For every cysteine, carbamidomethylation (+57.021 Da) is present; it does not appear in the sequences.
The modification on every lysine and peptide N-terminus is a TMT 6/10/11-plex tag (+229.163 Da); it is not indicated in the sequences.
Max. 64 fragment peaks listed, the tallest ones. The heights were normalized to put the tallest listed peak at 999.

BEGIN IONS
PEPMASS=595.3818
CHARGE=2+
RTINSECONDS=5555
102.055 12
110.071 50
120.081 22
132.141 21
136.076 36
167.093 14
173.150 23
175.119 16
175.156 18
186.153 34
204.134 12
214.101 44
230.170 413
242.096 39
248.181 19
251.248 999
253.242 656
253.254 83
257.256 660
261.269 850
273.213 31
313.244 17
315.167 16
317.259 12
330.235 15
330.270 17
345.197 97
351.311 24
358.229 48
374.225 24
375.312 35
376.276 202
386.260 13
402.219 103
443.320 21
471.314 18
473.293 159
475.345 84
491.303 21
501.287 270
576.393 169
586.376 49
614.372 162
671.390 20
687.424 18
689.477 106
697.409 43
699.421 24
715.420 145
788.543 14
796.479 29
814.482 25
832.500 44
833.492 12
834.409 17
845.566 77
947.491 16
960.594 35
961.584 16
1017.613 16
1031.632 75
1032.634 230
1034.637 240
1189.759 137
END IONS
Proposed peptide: DGVITVK
Confidence: 0.99
Elemental formula: C48[13C]8H98N10[15N]2O15; Error: +0.6 ppm; Protein match: Chaperonin GroEL (MGAL_10B065034, A0A8B6GSX9); Neutral mass: 1188.749 Da
Interpreted peaks: cleaved tag (230.170), b1 (345.197), a2 (374.225), y1 (376.276), y5-NH3++ (386.260), b2 (402.219), a3 (473.293), y2 (475.345), b3 (501.287), y3 (576.393), precursor-H2O++ (586.376), b4 (614.372), a5 (687.424), y4 (689.477), b5-H2O (697.409), b5 (715.420), y5 (788.543), b6-H2O (796.479), b6 (814.482), y6 (845.566), precursor (1189.759)

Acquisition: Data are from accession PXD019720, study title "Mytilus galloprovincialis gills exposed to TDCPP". The sample was sourced from Mytilus galloprovincialis. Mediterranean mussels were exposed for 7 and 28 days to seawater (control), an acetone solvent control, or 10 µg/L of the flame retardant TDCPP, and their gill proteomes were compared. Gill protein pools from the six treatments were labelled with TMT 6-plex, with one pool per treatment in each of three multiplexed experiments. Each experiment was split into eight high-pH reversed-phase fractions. Sample conditions: run type: fraction series; material: gills; mixed conditions: control, solvent control (acetone) and TDCPP 10 µg/L at 7 and 28 days; extract: high pH reversed-phase peptide fraction; fraction: fraction 4. Cleavage enzyme: trypsin. Mass spectrometer used: LTQ Orbitrap Elite.